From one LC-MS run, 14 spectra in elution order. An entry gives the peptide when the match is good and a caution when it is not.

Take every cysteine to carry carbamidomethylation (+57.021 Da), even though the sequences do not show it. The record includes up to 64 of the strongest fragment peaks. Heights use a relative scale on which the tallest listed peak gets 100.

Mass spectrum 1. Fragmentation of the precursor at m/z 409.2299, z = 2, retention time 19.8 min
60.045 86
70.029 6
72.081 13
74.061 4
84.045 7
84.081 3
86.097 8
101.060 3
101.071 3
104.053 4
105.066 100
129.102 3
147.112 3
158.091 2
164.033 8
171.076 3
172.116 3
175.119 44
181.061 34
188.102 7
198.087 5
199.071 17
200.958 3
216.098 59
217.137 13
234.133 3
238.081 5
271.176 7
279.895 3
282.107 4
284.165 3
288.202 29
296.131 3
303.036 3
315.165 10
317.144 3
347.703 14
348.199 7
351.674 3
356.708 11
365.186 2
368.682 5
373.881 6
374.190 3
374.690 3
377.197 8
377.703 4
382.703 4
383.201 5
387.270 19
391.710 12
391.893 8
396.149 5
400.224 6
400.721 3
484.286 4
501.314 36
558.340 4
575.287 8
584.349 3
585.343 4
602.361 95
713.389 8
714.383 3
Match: SQTNVIR 99%
Explained peaks: y5 at 602.361, a1 at 60.045, b2 at 216.098, y1 at 175.119, y4 at 501.314, y2 at 288.202, y3 at 387.270, b2-NH3 at 199.071, imm(V) at 72.081, y6-H2O²⁺ at 356.708, TNV internal at 315.165, y6-NH3 at 713.389, imm(L/I) at 86.097, y2-NH3 at 271.176, imm(Q-NH3) at 84.045, a2 at 188.102, precursor-H2O²⁺ at 400.224, b2-H2O at 198.087, imm(T) at 74.061, y4-NH3 at 484.286, imm(Q) at 101.071, y5-H2O at 584.349, b3 at 317.144, y1-NH3 at 158.091

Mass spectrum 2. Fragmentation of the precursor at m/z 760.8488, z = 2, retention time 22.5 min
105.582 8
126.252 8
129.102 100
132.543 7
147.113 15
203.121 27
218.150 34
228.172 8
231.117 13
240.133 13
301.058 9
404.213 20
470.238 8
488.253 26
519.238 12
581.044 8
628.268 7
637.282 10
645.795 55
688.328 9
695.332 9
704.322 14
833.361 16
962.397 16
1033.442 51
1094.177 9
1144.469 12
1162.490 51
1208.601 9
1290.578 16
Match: MVKEAEENADADAK 99%
Explained peaks: y1-H2O at 129.102, y12²⁺ at 645.795, y11 at 1162.490, y10 at 1033.442, y2 at 218.150, a2 at 203.121, b4 at 488.253, y4 at 404.213, y8 at 833.361, y12 at 1290.578, y9 at 962.397, y1 at 147.113, y7 at 704.322, b2 at 231.117, y5 at 519.238, y11-H2O at 1144.469, y12-NH3²⁺ at 637.282, b6 at 688.328, y13²⁺ at 695.332, VK internal at 228.172, b4-H2O at 470.238

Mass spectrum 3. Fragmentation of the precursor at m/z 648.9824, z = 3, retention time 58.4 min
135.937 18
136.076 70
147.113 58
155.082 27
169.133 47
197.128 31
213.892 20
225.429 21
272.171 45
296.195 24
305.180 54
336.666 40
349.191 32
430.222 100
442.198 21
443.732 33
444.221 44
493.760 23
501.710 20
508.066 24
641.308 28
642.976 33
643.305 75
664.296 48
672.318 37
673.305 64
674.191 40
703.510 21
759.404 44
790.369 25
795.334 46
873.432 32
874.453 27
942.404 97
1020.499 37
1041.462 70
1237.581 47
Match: QAGEGKHPVVFMAEDAMK 90%
Explained peaks: y8 at 942.404, precursor-NH3³⁺ at 643.305, y9 at 1041.462, y1 at 147.113, y6 at 664.296, PV-CO internal at 169.133, y11 at 1237.581, y7 at 795.334, b9-NH3²⁺ at 444.221, precursor-H2O³⁺ at 642.976, b9-H2O²⁺ at 443.732, y3 at 349.191, y16²⁺ at 873.432, PV internal at 197.128, b15-NH3²⁺ at 790.369, PVV internal at 296.195, b10-NH3²⁺ at 493.760

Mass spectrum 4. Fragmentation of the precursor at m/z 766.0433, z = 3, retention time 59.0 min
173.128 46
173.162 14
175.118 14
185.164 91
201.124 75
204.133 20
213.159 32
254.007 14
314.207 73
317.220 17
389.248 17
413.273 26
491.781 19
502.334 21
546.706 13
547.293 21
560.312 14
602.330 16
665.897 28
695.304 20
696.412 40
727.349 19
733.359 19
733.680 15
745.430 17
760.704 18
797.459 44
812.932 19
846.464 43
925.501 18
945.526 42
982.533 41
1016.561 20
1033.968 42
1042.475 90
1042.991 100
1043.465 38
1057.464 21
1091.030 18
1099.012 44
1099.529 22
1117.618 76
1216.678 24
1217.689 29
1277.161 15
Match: VLDDDDREVEQGQTGHLLTR 90%
Explained peaks: a2 at 185.164, y18²⁺ at 1042.475, y7 at 797.459, y19²⁺ at 1099.012, y18-NH3²⁺ at 1033.968, y9 at 982.533, y6 at 696.412, b2 at 213.159, b9 at 1057.464, y4 at 502.334, y10-NH3²⁺ at 547.293, y9²⁺ at 491.781, y8 at 925.501, y3 at 389.248, y1 at 175.118
Further peaks fit a co-eluting peptide: TVIVTAVTGKNELGK, charge 2, m/z 765.45; its peaks: b2 at 201.124, y2 at 204.133, b3 at 314.207, b4 at 413.273, y8 at 846.464, y9 at 945.526, y10 at 1016.561, y11 at 1117.618, y12 at 1216.678

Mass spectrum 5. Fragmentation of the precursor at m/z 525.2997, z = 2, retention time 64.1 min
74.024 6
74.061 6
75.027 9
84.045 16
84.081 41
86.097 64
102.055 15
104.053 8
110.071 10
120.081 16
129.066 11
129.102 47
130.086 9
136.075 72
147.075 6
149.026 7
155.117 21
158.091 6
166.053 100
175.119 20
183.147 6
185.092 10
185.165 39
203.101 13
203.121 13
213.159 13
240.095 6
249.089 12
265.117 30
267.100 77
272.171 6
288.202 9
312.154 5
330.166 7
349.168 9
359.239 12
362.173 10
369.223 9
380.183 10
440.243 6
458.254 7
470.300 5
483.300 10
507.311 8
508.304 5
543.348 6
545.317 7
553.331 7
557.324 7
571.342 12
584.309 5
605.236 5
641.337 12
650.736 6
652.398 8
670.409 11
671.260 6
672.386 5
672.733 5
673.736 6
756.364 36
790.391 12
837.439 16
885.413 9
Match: VLKESILTM(ox) 99%
Explained peaks: y1 at 166.053, y2 at 267.100, imm(L/I) at 86.097, imm(K-NH3) at 84.081, a2 at 185.165, y7 at 837.439, imm(E-H2O) at 84.045, imm(E) at 102.055, y2-CH4SO at 203.101, b2 at 213.159, y2-H2O at 249.089, b6 at 670.409, y3-H2O at 362.173, y3 at 380.183, b6-H2O at 652.398, imm(M) at 104.053, b5 at 557.324, ESI internal at 330.166, imm(T) at 74.061, ESI-H2O internal at 312.154, b4 at 470.300

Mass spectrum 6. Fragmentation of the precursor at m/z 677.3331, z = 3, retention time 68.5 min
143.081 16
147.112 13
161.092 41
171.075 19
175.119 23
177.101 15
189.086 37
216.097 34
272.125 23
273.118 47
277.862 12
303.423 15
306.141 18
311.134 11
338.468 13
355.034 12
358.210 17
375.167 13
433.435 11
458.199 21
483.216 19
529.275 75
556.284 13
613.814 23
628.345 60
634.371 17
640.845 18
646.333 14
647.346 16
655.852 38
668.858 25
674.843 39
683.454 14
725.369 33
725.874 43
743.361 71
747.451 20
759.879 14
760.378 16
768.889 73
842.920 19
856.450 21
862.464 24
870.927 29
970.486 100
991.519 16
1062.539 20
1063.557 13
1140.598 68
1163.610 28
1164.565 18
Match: TSTGFSTGGATAEDIALM(ox)RK 99%
Explained peaks: y15²⁺ at 768.889, y14²⁺+i at 725.874, a2 at 161.092, y13²⁺ at 674.843, b2 at 189.086, TGG internal at 216.097, y14²⁺ at 725.369, y17²⁺ at 870.927, y10 at 1163.610, b3-H2O at 272.125, y6 at 747.451, b2-H2O at 171.075, TGF internal at 306.141, y5 at 634.371, y8 at 991.519, y15-NH3²⁺ at 760.378, y15-H2O²⁺ at 759.879, y6-CH4SO at 683.454, y12²⁺ at 646.333, y1 at 147.112

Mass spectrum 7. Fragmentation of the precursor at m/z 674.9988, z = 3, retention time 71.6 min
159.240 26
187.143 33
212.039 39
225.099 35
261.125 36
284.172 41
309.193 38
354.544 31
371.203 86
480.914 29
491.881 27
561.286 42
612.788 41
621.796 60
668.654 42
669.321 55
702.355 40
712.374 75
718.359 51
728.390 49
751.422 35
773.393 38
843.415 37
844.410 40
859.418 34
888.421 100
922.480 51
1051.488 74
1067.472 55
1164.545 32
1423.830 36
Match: MGKGPQIM(ox)LYDASMISHK 85%; else M(ox)GKGPQIMLYDASMISHK 5%
The peaks do not settle the modification site.
Explained peaks under the best match: y8 at 888.421, y3 at 371.203, b7 at 712.374, y9 at 1051.488, precursor-NH3³⁺ at 669.321, y2 at 284.172, y6 at 702.355, y7 at 773.393, b8 at 859.418

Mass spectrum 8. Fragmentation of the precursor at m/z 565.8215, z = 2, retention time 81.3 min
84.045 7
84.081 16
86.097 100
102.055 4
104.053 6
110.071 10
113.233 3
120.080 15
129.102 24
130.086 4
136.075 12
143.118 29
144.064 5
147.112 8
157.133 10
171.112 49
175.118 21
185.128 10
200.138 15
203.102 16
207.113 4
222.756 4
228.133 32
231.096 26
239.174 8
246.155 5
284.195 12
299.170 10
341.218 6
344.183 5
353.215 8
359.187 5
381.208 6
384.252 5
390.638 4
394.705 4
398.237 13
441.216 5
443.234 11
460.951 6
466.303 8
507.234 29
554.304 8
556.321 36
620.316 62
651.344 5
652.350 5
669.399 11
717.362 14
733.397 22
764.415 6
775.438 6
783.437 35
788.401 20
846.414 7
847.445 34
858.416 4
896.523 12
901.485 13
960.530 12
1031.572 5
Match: VALNILNM(ox)AR 99%
Explained peaks: imm(L/I) at 86.097, y5 at 620.316, b2 at 171.112, y5-CH4SO at 556.321, y7 at 847.445, LN internal at 228.133, a2 at 143.118, y4 at 507.234, y6 at 733.397, y1 at 175.118, LN-CO internal at 200.138, b4 at 398.237, y8-CH4SO at 896.523, y8 at 960.530, b3 at 284.195, y4-CH4SO at 443.234, y6-CH4SO at 669.399, ALN internal at 299.170, AL internal at 185.128, AL-CO internal at 157.133, LNI internal at 341.218, imm(M) at 104.053, b4-NH3 at 381.208, y9 at 1031.572, y2 at 246.155

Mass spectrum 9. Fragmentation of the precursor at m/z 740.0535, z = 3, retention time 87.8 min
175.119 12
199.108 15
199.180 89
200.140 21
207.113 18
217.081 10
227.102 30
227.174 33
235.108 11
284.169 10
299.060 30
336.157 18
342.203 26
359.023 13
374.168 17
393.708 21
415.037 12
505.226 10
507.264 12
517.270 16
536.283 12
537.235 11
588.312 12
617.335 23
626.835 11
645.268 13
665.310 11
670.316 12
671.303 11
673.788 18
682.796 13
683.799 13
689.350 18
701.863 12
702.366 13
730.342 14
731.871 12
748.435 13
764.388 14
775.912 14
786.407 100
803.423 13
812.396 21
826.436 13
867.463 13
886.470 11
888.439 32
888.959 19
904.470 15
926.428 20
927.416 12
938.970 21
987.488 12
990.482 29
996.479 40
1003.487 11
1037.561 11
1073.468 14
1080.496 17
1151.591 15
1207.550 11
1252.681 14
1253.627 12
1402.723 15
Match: LIDTPEFPKEYVPTAANQGK 90%
Explained peaks: y8 at 786.407, a2 at 199.180, y18²⁺ at 996.479, b2 at 227.174, y16²⁺ at 888.439, b3 at 342.203, y8²⁺ at 393.708, y17²⁺ at 938.970, y7 at 689.350, PEF internal at 374.168, y5 at 517.270, y13 at 1402.723, y13²⁺+i at 702.366, y9-H2O at 867.463, y18-H2O²⁺ at 987.488, y13²⁺ at 701.863, y6 at 588.312

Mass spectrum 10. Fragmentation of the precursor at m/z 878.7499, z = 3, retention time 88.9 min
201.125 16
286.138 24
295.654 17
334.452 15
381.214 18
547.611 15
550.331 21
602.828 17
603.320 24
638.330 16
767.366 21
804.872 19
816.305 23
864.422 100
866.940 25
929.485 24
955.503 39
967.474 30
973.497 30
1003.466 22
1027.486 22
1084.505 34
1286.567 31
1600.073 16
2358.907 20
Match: TVVHLHGGATPYDSDGYPEAWFSK 90%
Explained peaks: y7 at 864.422, b10-H2O at 955.503, y9 at 1084.505, y11 at 1286.567, y8 at 1027.486, b5 at 550.331, y6 at 767.366, y3 at 381.214, y5 at 638.330, b2 at 201.125

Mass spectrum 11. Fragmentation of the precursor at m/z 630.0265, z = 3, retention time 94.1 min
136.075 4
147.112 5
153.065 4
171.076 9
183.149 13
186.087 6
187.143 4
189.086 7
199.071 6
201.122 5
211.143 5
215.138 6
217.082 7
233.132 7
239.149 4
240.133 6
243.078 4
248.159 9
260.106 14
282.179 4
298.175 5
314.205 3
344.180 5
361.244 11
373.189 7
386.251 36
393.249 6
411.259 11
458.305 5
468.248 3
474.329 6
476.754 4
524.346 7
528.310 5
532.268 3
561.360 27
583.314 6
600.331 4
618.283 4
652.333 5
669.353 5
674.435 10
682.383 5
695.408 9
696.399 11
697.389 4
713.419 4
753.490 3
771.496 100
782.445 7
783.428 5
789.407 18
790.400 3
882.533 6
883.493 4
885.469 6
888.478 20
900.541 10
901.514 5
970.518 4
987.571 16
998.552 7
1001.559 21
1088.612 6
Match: QKTIELSTSEPISLLTK 99%
Explained peaks: y7 at 771.496, y7²⁺ at 386.251, y5 at 561.360, y9 at 987.571, PI-CO internal at 183.149, y3 at 361.244, b6-NH3 at 696.399, PISL internal at 411.259, y8 at 900.541, y6 at 674.435, y2 at 248.159, b6-H2O at 695.408, ST-H2O internal at 171.076, SE internal at 217.082, PISLL internal at 524.346, b7-H2O at 782.445, ST internal at 189.086, y8-H2O at 882.533, y10 at 1088.612, b5-NH3 at 583.314, SE-H2O internal at 199.071, y4 at 474.329, TI internal at 215.138, b2-NH3 at 240.133, PIS internal at 298.175, PI internal at 211.143, y1 at 147.112, b7-NH3 at 783.428, TIE internal at 344.180, LS internal at 201.122, b9-H2O at 970.518, b2-H2O at 239.149, TI-CO internal at 187.143, b8-H2O at 883.493, b5 at 600.331, b6 at 713.419, ISL internal at 314.205, y7-H2O at 753.490
Further peaks fit a co-eluting peptide: VCLVDTDIGLR, charge 2, m/z 630.83; its peaks: b2 at 260.106, b3 at 373.189, y4 at 458.305, y7 at 789.407, y8 at 888.478, y9 at 1001.559

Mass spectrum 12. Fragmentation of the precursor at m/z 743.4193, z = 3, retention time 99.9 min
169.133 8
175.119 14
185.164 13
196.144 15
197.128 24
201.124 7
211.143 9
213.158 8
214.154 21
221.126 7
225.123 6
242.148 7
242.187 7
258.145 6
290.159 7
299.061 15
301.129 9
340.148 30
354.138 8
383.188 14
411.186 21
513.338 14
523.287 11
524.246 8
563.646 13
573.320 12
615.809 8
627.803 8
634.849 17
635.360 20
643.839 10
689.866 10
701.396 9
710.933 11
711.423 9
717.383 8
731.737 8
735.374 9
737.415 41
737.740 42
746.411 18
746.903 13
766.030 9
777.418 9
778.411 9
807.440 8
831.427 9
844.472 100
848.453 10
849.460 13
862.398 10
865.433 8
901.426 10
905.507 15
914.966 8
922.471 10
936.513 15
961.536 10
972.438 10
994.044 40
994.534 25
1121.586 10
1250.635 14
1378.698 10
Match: QIDALPVIKETDKGFEVIGR 90%
Explained peaks: y15²⁺ at 844.472, precursor-NH3³⁺ at 737.740, b7 at 737.415, y18²⁺ at 994.044, b3-NH3 at 340.148, PV internal at 197.128, a2 at 214.154, b4-NH3 at 411.186, y13²⁺ at 746.411, y17²⁺ at 936.513, y8 at 905.507, y11 at 1250.635, y1 at 175.119, VI-CO internal at 185.164, b5-H2O at 523.287, y12 at 1378.698, y10 at 1121.586, y12²⁺ at 689.866, y7 at 777.418, LP internal at 211.143, PV-CO internal at 169.133, VI internal at 213.158, b2 at 242.148, IK internal at 242.187, b2-NH3 at 225.123, KE internal at 258.145

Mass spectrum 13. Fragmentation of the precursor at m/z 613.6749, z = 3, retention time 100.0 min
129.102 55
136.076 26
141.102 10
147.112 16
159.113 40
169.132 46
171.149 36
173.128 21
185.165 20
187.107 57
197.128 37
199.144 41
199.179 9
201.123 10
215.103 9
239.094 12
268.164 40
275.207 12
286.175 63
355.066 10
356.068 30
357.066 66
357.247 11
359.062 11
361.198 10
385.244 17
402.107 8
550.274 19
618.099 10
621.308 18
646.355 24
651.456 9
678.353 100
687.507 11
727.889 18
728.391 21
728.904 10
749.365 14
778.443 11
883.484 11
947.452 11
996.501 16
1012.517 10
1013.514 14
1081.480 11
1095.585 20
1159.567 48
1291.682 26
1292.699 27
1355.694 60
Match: VSVVVPVYNAM(ox)EFLKK 99%
Explained peaks: y11²⁺ at 678.353, b3 at 286.175, y11 at 1355.694, b2 at 187.107, y1-H2O at 129.102, y9 at 1159.567, VP-CO internal at 169.132, VV internal at 199.144, a2 at 159.113, b3-H2O at 268.164, VP internal at 197.128, VV-CO internal at 171.149, imm(Y) at 136.076, y11-CH4SO²⁺ at 646.355, y12²⁺+i at 728.391, y9-CH4SO at 1095.585, y10-NH3²⁺ at 621.308, y12²⁺ at 727.889, b4 at 385.244, y1 at 147.112, y2 at 275.207, a4 at 357.247

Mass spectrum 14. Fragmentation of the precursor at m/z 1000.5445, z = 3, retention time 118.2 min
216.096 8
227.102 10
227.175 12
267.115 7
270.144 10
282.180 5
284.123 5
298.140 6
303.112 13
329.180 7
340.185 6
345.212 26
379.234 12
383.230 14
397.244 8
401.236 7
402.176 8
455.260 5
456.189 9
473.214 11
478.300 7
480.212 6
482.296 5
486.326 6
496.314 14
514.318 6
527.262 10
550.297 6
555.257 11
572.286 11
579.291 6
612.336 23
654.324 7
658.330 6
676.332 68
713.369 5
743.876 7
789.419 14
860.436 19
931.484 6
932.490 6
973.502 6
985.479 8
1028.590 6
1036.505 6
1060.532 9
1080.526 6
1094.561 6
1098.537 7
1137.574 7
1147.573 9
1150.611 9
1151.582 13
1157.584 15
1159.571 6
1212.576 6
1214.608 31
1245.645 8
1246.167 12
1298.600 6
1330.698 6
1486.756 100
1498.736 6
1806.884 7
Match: LPEGITGTTDLQESLKDVDFIIVAVPTK 60%
Explained peaks: y3 at 345.212, y23²⁺ at 1245.645, b10 at 985.479, b3 at 340.185, y25²⁺ at 1330.698, b20²⁺ at 1080.526

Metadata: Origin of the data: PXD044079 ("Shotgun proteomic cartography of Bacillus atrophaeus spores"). The biological source of the sample is Bacillus atrophaeus ATCC 9372. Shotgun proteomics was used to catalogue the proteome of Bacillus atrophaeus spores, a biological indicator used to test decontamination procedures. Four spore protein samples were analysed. Conditions of this sample: strain: ATCC 9372; material: spores; extract: SDS-PAGE single band, trypsin digest. The digesting enzyme was trypsin. Tandem mass spectra were obtained on Q Exactive HF.